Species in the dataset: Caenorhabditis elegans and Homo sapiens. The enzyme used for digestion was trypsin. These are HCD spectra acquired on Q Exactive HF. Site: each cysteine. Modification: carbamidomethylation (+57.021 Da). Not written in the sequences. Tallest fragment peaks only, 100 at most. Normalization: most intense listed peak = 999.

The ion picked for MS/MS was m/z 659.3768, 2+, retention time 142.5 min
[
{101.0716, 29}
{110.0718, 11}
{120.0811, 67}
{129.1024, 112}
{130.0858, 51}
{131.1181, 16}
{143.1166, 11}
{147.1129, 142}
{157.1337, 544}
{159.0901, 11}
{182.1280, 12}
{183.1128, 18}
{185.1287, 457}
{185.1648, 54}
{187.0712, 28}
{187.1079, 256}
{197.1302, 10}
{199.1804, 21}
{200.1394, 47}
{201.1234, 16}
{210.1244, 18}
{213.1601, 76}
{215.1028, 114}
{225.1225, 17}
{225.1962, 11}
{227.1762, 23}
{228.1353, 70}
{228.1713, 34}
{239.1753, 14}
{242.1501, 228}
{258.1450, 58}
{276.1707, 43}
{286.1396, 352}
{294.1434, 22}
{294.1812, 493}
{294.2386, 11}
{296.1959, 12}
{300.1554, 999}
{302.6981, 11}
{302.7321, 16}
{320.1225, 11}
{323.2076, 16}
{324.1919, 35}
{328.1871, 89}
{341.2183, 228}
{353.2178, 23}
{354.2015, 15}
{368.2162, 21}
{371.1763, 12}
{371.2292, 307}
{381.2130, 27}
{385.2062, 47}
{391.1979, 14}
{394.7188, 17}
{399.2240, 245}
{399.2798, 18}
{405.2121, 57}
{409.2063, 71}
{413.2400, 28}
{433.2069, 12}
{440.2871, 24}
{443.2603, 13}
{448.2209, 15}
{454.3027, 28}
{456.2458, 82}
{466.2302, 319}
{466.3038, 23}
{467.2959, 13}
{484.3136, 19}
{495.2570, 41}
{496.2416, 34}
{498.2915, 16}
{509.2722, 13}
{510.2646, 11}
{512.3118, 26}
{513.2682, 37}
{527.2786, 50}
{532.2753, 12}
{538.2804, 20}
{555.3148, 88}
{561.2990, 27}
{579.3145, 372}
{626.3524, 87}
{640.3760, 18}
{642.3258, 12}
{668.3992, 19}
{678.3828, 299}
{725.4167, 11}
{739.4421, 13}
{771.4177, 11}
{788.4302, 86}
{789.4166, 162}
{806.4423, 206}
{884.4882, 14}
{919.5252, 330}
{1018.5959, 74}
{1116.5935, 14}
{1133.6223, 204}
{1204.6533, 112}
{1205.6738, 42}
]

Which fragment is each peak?
m/z 147.11: y1
m/z 294.18: y2
m/z 409.21: y3
m/z 466.23: y4
m/z 579.31: y5
m/z 678.38: y6
m/z 806.44: y7
m/z 919.53: y8
m/z 1018.60: y9
m/z 1133.62: y10
m/z 1204.65: y11
m/z 185.13: b2
m/z 300.16: b3
m/z 399.22: b4
m/z 512.31: b5
m/z 739.44: b7
m/z 129.10: y1-18
m/z 130.09: y1-17
m/z 276.17: y2-18
m/z 391.20: y3-18
m/z 448.22: y4-18
m/z 561.30: y5-18
m/z 788.43: y7-18
m/z 789.42: y7-17
m/z 394.72: y7-18^2
m/z 1116.59: y10-17
m/z 381.21: b4-18
m/z 157.13: a2
m/z 371.23: a4
m/z 484.31: a5
m/z 185.16: internal VI-28
m/z 187.07: internal AD
m/z 187.11: internal DV-28
m/z 200.14: internal QV-28
m/z 213.16: internal VI
m/z 215.10: internal DV
m/z 228.14: internal QV
m/z 242.15: internal IQ
m/z 286.14: internal ADV
m/z 320.12: internal GDF
m/z 328.19: internal DVI
m/z 341.22: internal VIQ
m/z 385.21: internal VLGD
m/z 433.21: internal LGDF
m/z 440.29: internal VIQV
m/z 454.30: internal IQVL
m/z 456.25: internal DVIQ
m/z 101.07: immonium Q
m/z 120.08: immonium F

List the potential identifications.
{"IADVIQVLGDFK": "99%"}

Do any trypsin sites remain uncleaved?
Missed cleavages: none.

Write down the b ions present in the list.
b2, b3, b4, b5 and b7.

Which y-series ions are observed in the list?
y1, y2, y3, y4, y5, y6, y7, y8, y9, y10 and y11.

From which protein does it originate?
26S rRNA (cytosine-C(5))-methyltransferase nsun-1 (nsun-1, Q9TYV5, Caenorhabditis elegans), residues 163 to 174.